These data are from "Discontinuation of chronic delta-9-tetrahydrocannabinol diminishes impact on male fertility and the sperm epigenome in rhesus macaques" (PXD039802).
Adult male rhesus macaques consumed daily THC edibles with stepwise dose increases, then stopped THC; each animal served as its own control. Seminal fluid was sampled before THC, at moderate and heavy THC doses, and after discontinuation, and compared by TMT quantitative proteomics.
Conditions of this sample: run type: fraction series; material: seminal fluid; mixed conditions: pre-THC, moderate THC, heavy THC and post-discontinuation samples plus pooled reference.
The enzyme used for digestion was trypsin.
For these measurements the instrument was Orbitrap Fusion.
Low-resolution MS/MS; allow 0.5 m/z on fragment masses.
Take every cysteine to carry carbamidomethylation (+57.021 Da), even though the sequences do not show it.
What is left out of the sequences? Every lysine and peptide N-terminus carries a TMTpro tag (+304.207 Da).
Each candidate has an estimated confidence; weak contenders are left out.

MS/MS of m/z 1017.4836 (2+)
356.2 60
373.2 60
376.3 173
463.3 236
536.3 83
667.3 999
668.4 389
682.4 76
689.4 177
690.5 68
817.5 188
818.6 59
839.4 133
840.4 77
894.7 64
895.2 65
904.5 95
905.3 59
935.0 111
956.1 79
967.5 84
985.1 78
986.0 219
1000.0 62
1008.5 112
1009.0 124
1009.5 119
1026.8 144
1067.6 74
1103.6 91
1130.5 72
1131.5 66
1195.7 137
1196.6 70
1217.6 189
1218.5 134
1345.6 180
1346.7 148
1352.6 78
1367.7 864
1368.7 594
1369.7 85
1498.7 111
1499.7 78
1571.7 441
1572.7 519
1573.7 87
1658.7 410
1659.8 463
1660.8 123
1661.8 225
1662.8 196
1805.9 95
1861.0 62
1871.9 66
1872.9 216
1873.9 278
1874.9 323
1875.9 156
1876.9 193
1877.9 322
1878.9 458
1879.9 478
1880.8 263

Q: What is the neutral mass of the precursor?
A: In daltons, 2032.953, from (m/z − 1.00728) × 2.

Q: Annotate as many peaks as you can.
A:
ion	m/z
y3 +PTR	373.2
y4 +Y	536.3
y5 +M	667.3
y7 +GD	839.4
y8 +Q	967.5
y9 +Y	1130.5
y10 +S	1217.6
y11 +Q	1345.6
y13 +PE	1571.7
y14 +S	1658.7
b1 +A	376.3
b2 +S	463.3
b4 +PE	689.4
b5 +Q	817.5
b6 +S	904.5
b7 +Y	1067.6
b8 +Q	1195.7
b10 +GD	1367.7
b11 +M	1498.7
b12 +Y	1661.8
y3-NH3	356.2
p-H2O++	1008.5
y5 isotope	668.4
b4 isotope	690.5
b5 isotope	818.6
y7 isotope	840.4
b6 isotope	905.3
b8 isotope	1196.6
y10 isotope	1218.5
y11 isotope	1346.7
b10 isotope	1368.7
b11 isotope	1499.7
y13 isotope	1572.7
y14 isotope	1659.8
b12 isotope	1662.8

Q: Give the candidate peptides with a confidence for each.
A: ASPEQSYQGDMYPTR, probability 0.99